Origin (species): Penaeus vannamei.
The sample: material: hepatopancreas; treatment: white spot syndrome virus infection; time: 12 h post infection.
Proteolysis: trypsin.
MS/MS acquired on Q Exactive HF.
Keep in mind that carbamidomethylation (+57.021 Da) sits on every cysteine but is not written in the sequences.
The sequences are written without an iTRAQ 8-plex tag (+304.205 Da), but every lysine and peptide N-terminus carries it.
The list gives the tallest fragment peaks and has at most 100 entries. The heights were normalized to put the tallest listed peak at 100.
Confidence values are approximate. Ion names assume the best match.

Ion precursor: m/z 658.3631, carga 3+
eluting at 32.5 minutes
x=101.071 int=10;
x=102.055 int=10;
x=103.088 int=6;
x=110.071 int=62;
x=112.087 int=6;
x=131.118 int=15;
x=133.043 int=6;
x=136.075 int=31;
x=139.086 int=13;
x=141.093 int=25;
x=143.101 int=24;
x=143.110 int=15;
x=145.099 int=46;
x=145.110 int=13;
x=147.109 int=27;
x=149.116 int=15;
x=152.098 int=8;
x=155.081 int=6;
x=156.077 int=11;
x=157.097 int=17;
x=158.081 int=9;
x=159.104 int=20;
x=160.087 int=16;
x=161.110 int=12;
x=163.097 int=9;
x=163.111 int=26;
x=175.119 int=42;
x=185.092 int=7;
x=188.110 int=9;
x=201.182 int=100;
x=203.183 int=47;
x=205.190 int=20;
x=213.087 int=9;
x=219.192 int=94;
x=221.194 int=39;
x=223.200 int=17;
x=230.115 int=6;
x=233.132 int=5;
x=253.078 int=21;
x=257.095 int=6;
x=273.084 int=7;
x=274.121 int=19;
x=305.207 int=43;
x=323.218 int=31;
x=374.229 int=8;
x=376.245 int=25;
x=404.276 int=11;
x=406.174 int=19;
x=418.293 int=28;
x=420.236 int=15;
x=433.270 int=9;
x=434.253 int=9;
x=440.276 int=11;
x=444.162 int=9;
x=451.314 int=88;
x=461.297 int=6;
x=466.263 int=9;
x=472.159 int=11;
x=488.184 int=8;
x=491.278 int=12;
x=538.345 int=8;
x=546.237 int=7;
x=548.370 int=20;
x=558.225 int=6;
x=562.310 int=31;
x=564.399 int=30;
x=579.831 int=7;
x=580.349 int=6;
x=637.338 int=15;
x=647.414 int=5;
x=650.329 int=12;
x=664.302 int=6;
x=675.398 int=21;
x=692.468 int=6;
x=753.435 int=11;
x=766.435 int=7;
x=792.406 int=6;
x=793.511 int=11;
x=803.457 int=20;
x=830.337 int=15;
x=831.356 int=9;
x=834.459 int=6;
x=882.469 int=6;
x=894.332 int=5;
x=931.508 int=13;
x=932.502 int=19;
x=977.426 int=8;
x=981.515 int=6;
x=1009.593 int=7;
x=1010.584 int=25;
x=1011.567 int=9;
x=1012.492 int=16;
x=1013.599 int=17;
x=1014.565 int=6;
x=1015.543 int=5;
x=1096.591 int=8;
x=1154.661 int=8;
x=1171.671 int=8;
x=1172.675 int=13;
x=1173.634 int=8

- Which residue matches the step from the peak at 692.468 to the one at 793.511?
  A difference of 101.043 is observed; it matches threonine (T), residue mass 101.048.

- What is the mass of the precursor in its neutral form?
  Neutral mass: 1972.067 Da; formula: (m/z − 1.00728) × 3.

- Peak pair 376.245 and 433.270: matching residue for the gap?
  The difference is 57.025, which corresponds to glycine (G), residue mass 57.021.

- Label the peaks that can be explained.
  451.314 -> y1, 564.399 -> y2, 692.468 -> y3, 793.511 -> y4, 376.245 -> b1, 433.270 -> b2, 562.310 -> b3, 675.398 -> b4, 803.457 -> b5, 932.502 -> b6, 1015.543 -> b7-H2O, 101.071 -> Q immonium, 102.055 -> E immonium

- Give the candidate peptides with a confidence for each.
  1. AGELQETM(ox)TQLK [firm, 99%]